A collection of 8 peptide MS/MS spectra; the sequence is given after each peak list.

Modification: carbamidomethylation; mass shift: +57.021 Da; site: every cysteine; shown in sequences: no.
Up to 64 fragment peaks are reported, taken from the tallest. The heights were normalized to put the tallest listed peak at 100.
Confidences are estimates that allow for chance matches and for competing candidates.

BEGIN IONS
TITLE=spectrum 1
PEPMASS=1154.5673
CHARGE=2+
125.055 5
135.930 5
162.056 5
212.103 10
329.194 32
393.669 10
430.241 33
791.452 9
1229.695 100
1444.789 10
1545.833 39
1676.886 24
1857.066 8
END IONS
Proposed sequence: DPNTGFMTNTPLEVFTITPGR
Assignment confidence: strong
Other possibilities: none close
Peak annotations: 212.103 internal PN, 329.194 y(3)+, 430.241 y(4)+, 791.452 y(7)+, 1229.695 y(11)+, 1444.789 y(13)+, 1545.833 y(14)+, 1676.886 y(15)+

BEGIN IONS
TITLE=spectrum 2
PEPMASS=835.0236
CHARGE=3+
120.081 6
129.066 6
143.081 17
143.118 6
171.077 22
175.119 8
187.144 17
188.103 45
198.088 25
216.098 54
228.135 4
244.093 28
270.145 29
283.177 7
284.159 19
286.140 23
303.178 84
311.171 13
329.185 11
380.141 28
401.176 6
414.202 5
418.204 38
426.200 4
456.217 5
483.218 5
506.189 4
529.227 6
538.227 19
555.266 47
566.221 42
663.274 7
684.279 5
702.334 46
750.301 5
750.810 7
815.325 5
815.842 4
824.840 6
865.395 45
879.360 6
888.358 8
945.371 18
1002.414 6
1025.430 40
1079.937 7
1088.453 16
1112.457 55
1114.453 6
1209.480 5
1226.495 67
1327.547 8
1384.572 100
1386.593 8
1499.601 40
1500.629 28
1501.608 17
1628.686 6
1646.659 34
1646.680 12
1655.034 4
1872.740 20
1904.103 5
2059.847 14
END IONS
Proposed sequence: NTLDGLNEFDGTNSCYFHDGAR
Assignment confidence: very strong
Other possibilities: none close
Taxon: Trichoplusia ni
Peak annotations: 120.081 immonium F, 129.066 internal GA, 175.119 y(1)+, 188.103 a(2)+, 198.088 b(2)-H2O+, 216.098 b(2)+, 228.135 internal LN, 244.093 internal NE, 286.140 internal LDG, 303.178 y(3)+, 311.171 b(3)-H2O+, 329.185 b(3)+, 401.176 y(4)-NH3+, 418.204 y(4)+, 426.200 b(4)-H2O+, 483.218 b(5)-H2O+, 506.189 internal NEFD, 555.266 y(5)+, 684.279 y(12)-NH3++, 702.334 y(6)+, 750.301 y(13)++, 815.325 y(14)-NH3++, 865.395 y(7)+, 879.360 y(15)-H2O++, 888.358 y(15)++, 945.371 y(16)++, 1025.430 y(8)+, 1112.457 y(9)+, 1209.480 y(10)-NH3+, 1226.495 y(10)+, 1327.547 y(11)+, 1384.572 y(12)+, 1499.601 y(13)+, 1646.659 y(14)+, 1872.740 y(16)-NH3+, 2059.847 y(18)+

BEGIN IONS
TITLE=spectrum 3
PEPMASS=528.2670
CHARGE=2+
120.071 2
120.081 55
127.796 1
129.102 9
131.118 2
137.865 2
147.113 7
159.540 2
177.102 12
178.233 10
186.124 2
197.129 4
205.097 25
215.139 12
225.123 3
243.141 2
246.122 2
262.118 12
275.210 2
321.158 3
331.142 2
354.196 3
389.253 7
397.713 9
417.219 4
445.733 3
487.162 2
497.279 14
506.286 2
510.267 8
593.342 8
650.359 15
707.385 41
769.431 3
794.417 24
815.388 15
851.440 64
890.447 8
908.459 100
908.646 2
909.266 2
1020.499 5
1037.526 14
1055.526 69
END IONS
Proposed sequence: FGGSGGGFGGKK
Assignment confidence: very strong
Other possibilities: none close
Peak annotations: 120.081 immonium F, 129.102 y(1)-H2O+, 147.113 y(1)+, 177.102 a(2)+, 186.124 internal GK, 205.097 b(2)+, 262.118 b(3)+, 275.210 y(2)+, 331.142 b(4)-H2O+, 354.196 y(8)++, 389.253 y(4)+, 397.713 y(9)++, 417.219 y(10)-H2O++, 445.733 y(11)-H2O++, 593.342 y(6)+, 650.359 y(7)+, 707.385 y(8)+, 794.417 y(9)+, 851.440 y(10)+, 890.447 y(11)-H2O+, 908.459 y(11)+, 1055.526 parent+

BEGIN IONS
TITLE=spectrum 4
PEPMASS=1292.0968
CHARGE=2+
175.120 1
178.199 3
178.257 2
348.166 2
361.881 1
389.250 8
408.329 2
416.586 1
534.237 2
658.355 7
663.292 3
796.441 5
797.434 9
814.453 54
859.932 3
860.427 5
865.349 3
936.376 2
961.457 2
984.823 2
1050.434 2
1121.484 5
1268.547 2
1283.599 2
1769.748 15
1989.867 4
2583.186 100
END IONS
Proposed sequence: (-17.03)-QHVWESDANAFSVAEDPRGDTLR
Assignment confidence: very strong
Other possibilities: none close
Taxon: Trichoplusia ni
Peak annotations: 175.120 y(1)+, 348.166 b(3)+, 389.250 y(3)+, 534.237 b(4)+, 663.292 b(5)+, 796.441 y(7)-H2O+, 797.434 y(7)-NH3+, 814.453 y(7)+, 859.932 y(16)++, 860.427 y(16)++ 13C, 865.349 b(7)+, 936.376 b(8)+, 1050.434 b(9)+, 1121.484 b(10)+, 1268.547 b(11)+, 1283.599 parent-NH3++, 1769.748 b(16)+, 2583.186 parent+

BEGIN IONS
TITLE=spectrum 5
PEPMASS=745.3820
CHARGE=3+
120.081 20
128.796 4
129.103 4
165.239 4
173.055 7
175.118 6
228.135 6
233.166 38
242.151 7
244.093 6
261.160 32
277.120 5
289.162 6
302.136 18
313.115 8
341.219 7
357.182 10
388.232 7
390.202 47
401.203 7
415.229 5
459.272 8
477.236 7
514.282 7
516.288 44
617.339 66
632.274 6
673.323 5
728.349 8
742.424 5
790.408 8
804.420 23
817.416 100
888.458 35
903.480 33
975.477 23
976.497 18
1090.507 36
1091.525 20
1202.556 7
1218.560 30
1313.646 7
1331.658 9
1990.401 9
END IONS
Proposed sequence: LFEISDVVLQDSAAETGAVNR
Assignment confidence: very strong
Other possibilities: none close
Taxon: Trichoplusia ni
Peak annotations: 120.081 immonium F, 175.118 y(1)+, 228.135 internal GAV, 233.166 a(2)+, 242.151 internal LQ, 244.093 internal QD, 261.160 b(2)+, 277.120 internal FE, 289.162 y(2)+, 302.136 internal SDV, 341.219 internal VLQ, 388.232 y(3)+, 390.202 b(3)+, 401.203 internal SDVV, 459.272 y(4)+, 477.236 internal FEIS, 516.288 y(5)+, 617.339 y(6)+, 804.420 b(7)+, 817.416 y(8)+, 888.458 y(9)+, 903.480 b(8)+, 975.477 y(10)+, 1090.507 y(11)+, 1218.560 y(12)+, 1313.646 y(13)-H2O+, 1331.658 y(13)+

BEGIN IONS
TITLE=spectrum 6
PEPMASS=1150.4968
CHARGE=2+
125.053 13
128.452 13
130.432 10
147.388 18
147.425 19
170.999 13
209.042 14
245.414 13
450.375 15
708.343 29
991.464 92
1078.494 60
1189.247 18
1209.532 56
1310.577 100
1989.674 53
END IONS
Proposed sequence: SQPTNDSM(+15.99)LTMSPADANYQGR
Assignment confidence: strong
Other possibilities: none close
Taxon: Trichoplusia ni
Peak annotations: 708.343 y(6)+, 991.464 y(9)+, 1078.494 y(10)+, 1209.532 y(11)+, 1310.577 y(12)+

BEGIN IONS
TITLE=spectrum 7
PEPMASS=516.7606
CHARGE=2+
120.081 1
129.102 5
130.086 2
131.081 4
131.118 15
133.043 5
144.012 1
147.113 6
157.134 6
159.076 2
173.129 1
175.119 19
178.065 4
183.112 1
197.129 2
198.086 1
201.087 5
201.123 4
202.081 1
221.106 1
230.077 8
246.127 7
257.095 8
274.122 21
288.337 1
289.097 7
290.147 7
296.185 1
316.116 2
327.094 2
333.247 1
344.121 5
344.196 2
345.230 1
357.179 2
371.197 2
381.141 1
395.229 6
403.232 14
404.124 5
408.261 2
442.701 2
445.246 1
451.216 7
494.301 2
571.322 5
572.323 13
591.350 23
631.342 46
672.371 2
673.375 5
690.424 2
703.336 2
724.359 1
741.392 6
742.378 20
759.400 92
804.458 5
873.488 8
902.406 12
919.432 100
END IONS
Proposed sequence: ICQDILDR
Assignment confidence: very strong
Other possibilities: none close
Peak annotations: 133.043 immonium C(cam), 175.119 y(1)+, 246.127 a(2)+, 274.122 b(2)+, 289.097 internal CQ, 290.147 y(2)+, 357.179 internal QDI, 371.197 y(6)-H2O++, 403.232 y(3)+, 404.124 internal CQD, 451.216 y(7)-H2O++, 631.342 y(5)+, 741.392 y(6)-H2O+, 742.378 y(6)-NH3+, 759.400 y(6)+, 902.406 y(7)-NH3+, 919.432 y(7)+

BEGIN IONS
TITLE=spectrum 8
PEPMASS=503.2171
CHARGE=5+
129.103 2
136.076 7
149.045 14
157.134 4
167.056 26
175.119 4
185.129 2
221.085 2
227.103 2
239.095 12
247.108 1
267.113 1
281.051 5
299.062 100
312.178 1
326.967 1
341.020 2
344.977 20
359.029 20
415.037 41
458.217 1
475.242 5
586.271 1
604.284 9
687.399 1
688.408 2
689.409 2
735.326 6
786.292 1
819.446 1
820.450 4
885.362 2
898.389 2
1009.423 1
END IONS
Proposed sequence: STEHDSEVKDDLEEYMEYHR
Assignment confidence: strong
Other possibilities: none close
Taxon: Trichoplusia ni
Peak annotations: 136.076 immonium Y, 175.119 y(1)+, 312.178 y(2)+, 458.217 y(3)-NH3+, 475.242 y(3)+, 586.271 y(4)-H2O+, 604.284 y(4)+, 735.326 y(5)+, 786.292 b(7)+, 885.362 b(8)+, 898.389 y(6)+, 1009.423 y(7)-H2O+

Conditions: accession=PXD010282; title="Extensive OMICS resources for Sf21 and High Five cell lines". Species in the dataset: Spodoptera frugiperda and Trichoplusia ni. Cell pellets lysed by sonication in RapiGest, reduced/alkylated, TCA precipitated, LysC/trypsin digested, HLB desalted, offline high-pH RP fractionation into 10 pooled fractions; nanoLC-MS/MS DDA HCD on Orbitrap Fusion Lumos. Digestion enzyme: trypsin. Peaks come from MaxQuant's processed lists, in which most multiply charged fragments are given as 1+.